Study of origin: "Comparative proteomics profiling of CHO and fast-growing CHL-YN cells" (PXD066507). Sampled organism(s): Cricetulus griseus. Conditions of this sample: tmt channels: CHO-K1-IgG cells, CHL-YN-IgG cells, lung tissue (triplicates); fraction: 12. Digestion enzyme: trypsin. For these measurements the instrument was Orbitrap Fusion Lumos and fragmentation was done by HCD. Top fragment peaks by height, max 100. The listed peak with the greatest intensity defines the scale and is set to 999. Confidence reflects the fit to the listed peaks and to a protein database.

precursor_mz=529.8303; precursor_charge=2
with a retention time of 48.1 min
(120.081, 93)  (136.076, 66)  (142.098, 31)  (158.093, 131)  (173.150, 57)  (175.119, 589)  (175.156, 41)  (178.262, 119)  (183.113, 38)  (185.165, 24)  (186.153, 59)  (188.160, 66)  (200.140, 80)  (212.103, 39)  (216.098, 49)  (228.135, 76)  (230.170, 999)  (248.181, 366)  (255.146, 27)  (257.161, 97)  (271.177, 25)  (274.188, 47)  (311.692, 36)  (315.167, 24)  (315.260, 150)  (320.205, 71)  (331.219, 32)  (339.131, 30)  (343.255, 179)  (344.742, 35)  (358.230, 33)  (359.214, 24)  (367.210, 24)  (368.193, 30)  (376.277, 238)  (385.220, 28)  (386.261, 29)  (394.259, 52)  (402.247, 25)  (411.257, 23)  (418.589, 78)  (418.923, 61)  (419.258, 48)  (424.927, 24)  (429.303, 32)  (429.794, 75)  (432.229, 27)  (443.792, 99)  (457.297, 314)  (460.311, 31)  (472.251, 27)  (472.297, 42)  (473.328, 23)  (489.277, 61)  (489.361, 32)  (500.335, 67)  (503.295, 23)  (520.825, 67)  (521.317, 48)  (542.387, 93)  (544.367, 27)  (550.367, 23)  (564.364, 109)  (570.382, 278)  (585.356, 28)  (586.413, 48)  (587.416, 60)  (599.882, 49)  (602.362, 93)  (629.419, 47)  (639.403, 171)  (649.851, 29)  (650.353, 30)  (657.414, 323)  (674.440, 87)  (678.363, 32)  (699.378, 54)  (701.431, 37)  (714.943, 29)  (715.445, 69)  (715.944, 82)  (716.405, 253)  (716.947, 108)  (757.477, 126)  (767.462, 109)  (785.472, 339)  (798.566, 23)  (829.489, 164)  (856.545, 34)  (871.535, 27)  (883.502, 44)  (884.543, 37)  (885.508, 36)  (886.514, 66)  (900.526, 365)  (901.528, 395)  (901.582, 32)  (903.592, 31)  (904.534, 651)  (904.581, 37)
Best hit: [+229.1629]-LNLSQVR
Confidence: 0.99
Competing matches: none
Mass error: +1.3 ppm
Share of listed intensity explained: 48%
Backbone bonds with an ion: 6 of 6
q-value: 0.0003
Protein match: ATP-dependent RNA helicase (Ddx1, A0A8C2M6G7)
Protein positions: 359-365
Taxon: Cricetulus griseus
Assignments: {"y1 +R": 175.12, "y2 +V": 274.19, "y3 +Q": 402.25, "y4 +S": 489.28, "y5 +L": 602.36, "y6 +N": 716.41, "b1 +[+229.1629]-L": 343.26, "b2 +N": 457.30, "b3 +L": 570.38, "b4 +S": 657.41, "b5 +Q": 785.47, "b6 +V": 884.54, "y1-NH3": 158.09, "y2-NH3": 257.16, "y3-NH3": 385.22, "y4-NH3": 472.25, "y6-NH3": 699.38, "b4-H2O": 639.40, "b5-H2O": 767.46, "a1": 315.26, "a2": 429.30, "a3": 542.39, "a4": 629.42, "a5": 757.48, "a6": 856.55, "p-H2O++": 520.83, "p-NH3++": 521.32, "internal-NLS": 315.17, "intact tag": 230.17}